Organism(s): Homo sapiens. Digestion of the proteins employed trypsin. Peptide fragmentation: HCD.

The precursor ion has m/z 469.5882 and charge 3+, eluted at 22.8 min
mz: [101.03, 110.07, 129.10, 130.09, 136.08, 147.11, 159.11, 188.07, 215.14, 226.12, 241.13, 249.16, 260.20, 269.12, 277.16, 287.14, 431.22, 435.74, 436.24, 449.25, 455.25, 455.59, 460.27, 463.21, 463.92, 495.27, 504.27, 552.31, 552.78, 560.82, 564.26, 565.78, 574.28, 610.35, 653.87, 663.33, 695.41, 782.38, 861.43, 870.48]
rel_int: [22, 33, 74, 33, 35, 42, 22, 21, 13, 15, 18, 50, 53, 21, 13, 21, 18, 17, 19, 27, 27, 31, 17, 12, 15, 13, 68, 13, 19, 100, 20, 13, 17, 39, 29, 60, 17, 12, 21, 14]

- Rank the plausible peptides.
  1) [Carbamyl]-GSVLHSRHTELK (99%)

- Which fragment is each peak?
  b(1) 101.03, immonium H 110.07, y(1)-H2O 129.10, y(1)-NH3 130.09, y(1) 147.11, b(2) 188.07, y(2) 260.20, b(3)-H2O 269.12, b(3) 287.14, y(7)++ 435.74, y(11)+++ 436.24, precursor-NH3+++ 463.92, y(8)-H2O++ 495.27, y(8)++ 504.27, y(9)++ 560.82, b(10)-NH3++ 565.78, b(10)++ 574.28, y(10)++ 610.35, y(11)++ 653.87, y(7) 870.48